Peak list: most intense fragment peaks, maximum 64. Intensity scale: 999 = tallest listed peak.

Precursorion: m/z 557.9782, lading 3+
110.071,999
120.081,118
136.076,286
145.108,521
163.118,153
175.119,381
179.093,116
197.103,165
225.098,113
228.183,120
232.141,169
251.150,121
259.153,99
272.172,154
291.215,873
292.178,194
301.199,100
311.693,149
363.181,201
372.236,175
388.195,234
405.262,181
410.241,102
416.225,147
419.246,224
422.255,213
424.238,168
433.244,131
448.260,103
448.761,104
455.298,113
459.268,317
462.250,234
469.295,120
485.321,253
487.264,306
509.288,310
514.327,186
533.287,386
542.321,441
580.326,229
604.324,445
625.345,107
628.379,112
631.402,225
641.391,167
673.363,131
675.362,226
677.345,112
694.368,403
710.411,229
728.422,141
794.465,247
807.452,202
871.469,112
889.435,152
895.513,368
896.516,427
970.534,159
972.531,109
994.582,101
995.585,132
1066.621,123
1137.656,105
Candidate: [+144.1021]-FIHVSHLNASMK[+144.1021], 0.99
Modified residues: an iTRAQ 4-plex tag on the N-terminus and an iTRAQ 4-plex tag on K12
Mass error: -2.5 ppm
Matched intensity: 41%
Bonds covered: 11 of 11
Source protein: NADH dehydrogenase [ubiquinone] 1 alpha subcomplex subunit 9, mitochondrial (Ndufa9, Q9DC69)
Protein's organism: Mus musculus
Fragment assignments:
immonium H: 110.071
immonium F: 120.081
whole tag: 145.108
y1: 291.215
b1: 292.178
b2: 405.262
y2: 422.255
b6-H2O^2: 424.238
b6^2: 433.244
y3: 509.288
a3: 514.327
b3: 542.321
y4: 580.326
b4: 641.391
y5-NH3: 677.345
y5: 694.368
b5-H2O: 710.411
b5: 728.422
y6: 807.452

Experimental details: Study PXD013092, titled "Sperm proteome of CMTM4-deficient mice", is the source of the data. Material from Mus musculus was analysed. Experimental condition: material: sperm; itraq mix: Cmtm4 knockout and wild type. Proteins were cut into peptides with trypsin. Spectra from Q Exactive.